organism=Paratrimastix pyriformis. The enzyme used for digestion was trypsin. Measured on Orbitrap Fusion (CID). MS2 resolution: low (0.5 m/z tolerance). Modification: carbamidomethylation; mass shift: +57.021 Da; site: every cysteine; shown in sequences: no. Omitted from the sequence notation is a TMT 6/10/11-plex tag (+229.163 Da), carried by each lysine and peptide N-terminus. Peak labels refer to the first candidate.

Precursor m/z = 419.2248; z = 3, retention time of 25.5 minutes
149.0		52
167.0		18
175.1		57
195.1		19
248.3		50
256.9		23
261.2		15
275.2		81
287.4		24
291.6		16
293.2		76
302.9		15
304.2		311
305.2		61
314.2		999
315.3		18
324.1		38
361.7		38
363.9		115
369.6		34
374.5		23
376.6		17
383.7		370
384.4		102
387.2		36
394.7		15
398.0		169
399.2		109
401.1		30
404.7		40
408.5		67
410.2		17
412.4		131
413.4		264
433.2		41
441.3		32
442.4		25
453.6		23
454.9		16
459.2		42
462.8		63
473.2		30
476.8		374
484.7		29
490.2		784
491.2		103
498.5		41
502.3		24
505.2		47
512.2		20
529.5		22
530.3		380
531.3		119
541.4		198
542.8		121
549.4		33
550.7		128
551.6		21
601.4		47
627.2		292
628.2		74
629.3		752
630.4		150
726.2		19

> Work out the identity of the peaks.
314.2 is y5^2; 490.2 is y4; 629.3 is b5; 530.3 is b4; 476.8 is b8^2; 383.7 is b6^2; 304.2 is y2; 627.2 is y5; 413.4 is precursor-H2O^3; 541.4 is b9^2; 630.4 is b5 iso1; 412.4 is b7^2; 531.3 is b4 iso1; 363.9 is y6^2; 491.2 is y4 iso1; 628.2 is y5 iso1; 175.1 is y1; 459.2 is b3; 433.2 is y3

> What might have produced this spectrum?
GATAVHGEER (secure, 99%)

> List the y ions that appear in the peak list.
y1, y2, y3, y4, y5 and y6.